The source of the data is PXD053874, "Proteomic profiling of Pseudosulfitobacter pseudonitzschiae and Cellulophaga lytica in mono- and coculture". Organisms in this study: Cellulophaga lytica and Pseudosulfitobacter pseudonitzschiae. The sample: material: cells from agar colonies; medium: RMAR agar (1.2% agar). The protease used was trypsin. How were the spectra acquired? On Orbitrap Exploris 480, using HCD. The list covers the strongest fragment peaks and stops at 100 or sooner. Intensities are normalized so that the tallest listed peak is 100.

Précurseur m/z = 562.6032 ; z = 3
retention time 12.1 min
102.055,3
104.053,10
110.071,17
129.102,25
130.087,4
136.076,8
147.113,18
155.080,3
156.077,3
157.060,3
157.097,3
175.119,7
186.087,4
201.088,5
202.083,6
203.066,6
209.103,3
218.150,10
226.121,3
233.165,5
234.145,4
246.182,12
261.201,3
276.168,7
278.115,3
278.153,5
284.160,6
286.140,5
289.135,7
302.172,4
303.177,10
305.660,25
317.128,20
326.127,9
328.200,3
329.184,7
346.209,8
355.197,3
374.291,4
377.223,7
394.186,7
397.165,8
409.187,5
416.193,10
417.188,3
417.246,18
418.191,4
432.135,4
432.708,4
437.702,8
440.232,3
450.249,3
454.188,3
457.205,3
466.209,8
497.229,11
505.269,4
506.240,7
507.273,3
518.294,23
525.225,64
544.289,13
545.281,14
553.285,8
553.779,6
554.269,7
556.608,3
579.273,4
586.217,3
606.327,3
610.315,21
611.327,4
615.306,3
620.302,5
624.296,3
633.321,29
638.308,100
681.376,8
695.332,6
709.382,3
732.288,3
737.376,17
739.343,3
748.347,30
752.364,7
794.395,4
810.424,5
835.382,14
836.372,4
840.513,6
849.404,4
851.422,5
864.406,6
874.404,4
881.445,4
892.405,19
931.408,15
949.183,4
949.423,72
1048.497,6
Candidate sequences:
#1 MGHAGAIVGGSDDTAQAK, probability 99%
Modifications: none | Molecular formula: C68H112N22O26S | Precursor mass error: +2.3 ppm | Intensity explained: 64% | Bonds covered: 15 of 17 | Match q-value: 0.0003 | Protein: Succinate--CoA ligase [ADP-forming] subunit alpha (sucD, F0RCP9) | Protein positions: 246-263 | Stretches of unproven order: M1-H3
Marked peaks: b7 638.308, y10 949.423, b6 525.225, y7 748.347, y6 633.321, y1-H2O 129.102, y5 518.294, a7 610.315, y9 892.405, y4 417.246, y1 147.113, b8 737.376, imm(H) 110.071, y10-H2O 931.408, y8 835.382, a6 497.229, imm(M) 104.053, y2 218.150, b3 326.127, b4 397.165, y9-H2O++ 437.702, y10-H2O++ 466.209, y3 346.209, y3-NH3 329.184, int. GGS 202.083, int. SD 203.066, y11 1048.497, b7-H2O 620.302, b10 851.422, y8-H2O++ 409.187, y1-NH3 130.087, b9 794.395, y8++ 418.191, a8 709.382, b5 454.188, y3-H2O 328.200, int. VG 157.097, y6-H2O 615.306, int. HA 209.103